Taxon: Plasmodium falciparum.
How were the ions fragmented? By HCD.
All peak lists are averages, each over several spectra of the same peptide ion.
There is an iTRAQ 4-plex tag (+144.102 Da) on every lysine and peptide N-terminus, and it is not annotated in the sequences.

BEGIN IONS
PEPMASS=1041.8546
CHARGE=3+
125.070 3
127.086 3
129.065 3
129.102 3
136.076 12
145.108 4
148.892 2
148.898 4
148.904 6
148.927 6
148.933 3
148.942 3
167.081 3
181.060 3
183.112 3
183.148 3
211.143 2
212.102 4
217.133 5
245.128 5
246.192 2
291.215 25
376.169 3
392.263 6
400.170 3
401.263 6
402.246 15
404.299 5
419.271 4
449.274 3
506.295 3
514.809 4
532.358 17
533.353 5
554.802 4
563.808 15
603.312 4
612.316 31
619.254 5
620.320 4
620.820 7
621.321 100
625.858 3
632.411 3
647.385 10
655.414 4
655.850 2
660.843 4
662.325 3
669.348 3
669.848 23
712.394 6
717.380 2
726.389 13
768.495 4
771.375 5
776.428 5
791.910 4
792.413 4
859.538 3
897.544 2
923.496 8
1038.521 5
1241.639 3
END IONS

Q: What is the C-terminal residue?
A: Residue: lysine (K).

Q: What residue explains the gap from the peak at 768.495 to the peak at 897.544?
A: The match is glutamate (E): gap 129.049, residue mass 129.043.

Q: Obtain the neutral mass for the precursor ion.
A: 3122.542 Da. Working: subtract the proton mass 1.00728 from the m/z, then multiply by 3.

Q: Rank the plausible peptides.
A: HTKIENDDPLMPFMQDFEDIQK
Assignment confidence: confident, 99%
Competing matches: none

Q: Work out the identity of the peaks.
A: cleaved tag = 145.108, PL-CO internal = 183.148, PL internal = 211.143, LM-CO internal = 217.133, LM internal = 245.128, y1 = 291.215, MPF internal = 376.169, y2-H2O = 401.263, y2-NH3 = 402.246, y2 = 419.271, b5++ = 449.274, b6++ = 506.295, y3 = 532.358, y3 iso1 = 533.353, b7-H2O++ = 554.802, b7++ = 563.808, b8-H2O++ = 612.316, PFMQD internal = 619.254, b8++ = 621.321, y4 = 647.385, b3 = 655.414, b9-H2O++ = 660.843, b9++ = 669.848, b10-H2O++ = 717.380, b10++ = 726.389, b4 = 768.495, y11++ = 771.375, y5 = 776.428, b11++ = 791.910, b11++ iso1 = 792.413, b5 = 897.544, y6 = 923.496, y7 = 1038.521, b8 = 1241.639